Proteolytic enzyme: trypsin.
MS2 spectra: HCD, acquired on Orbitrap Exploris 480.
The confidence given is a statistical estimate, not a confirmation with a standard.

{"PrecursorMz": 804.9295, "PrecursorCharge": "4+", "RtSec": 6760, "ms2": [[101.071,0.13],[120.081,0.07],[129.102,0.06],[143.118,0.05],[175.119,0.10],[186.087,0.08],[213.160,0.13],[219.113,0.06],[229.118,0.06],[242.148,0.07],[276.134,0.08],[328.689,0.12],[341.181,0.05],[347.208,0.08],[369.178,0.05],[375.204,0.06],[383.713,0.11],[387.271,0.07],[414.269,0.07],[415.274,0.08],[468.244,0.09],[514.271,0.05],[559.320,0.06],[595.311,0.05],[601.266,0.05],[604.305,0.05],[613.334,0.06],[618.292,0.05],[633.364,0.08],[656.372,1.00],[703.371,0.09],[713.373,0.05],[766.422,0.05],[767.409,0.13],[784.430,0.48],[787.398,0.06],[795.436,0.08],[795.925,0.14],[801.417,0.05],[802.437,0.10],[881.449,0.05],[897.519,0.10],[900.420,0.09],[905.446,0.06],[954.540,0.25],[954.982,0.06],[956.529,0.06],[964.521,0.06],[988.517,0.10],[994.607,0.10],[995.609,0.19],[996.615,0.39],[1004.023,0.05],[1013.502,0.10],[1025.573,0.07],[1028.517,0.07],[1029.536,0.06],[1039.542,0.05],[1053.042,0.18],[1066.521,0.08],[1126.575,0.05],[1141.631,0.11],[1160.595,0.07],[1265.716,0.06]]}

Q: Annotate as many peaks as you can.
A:
101.071: imm Q
120.081: imm F
175.119: y1
186.087: internal AN
213.160: internal VI
219.113: b2
229.118: internal EV
242.148: internal IQ
276.134: b3
328.689: y6^2
347.208: a4
369.178: internal PGDV
375.204: b4
383.713: y7-18^2
387.271: y3
559.320: y5
601.266: b6-17
618.292: b6
656.372: y6
766.422: y7-18
767.409: y7-17
784.430: y7
801.417: y17-18^2
897.519: y8
900.420: b10
954.540: y9
1004.023: b21^2
1013.502: b11
1025.573: y10
1039.542: b22^2
1126.575: b12
1160.595: b25^2

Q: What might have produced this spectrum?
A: {"AFGVNEGPGALISEVRPGSPAANAGIQPGDVIR": "strong, 90%"}
Another precursor seems to contribute: IREDATVENGLNIWVVSDNLR (3+, m/z 805.09): y5 604.305, y6 703.371, y7 802.437, y8 988.517